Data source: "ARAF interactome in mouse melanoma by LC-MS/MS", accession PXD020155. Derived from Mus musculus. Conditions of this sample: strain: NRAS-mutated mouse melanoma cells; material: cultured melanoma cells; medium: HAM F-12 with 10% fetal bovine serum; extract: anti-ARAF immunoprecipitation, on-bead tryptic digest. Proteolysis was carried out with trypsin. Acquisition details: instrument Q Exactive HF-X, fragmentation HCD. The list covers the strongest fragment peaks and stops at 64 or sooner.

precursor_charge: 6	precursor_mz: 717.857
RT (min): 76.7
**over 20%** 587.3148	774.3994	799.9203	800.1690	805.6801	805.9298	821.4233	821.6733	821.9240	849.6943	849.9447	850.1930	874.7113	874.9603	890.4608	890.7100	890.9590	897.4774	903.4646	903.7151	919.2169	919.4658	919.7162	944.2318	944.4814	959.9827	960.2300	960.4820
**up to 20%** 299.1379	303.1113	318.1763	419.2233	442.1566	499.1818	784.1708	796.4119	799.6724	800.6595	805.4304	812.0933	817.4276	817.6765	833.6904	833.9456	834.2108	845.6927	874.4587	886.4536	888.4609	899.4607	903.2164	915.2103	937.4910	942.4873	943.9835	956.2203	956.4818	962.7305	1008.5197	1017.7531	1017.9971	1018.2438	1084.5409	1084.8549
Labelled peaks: {"318.1763": "y3", "419.2233": "y4", "587.3148": "y6", "897.4774": "y10", "942.4873": "y18++", "774.3994": "y22+++", "812.0933": "y23+++", "303.1113": "b3"}
Interpretation: NMGYYDYISPRFM(ox)TLLGHSRPIWYVGRDPAAAPATGNK (0.50) or NM(ox)GYYDYISPRFMTLLGHSRPIWYVGRDPAAAPATGNK (0.05)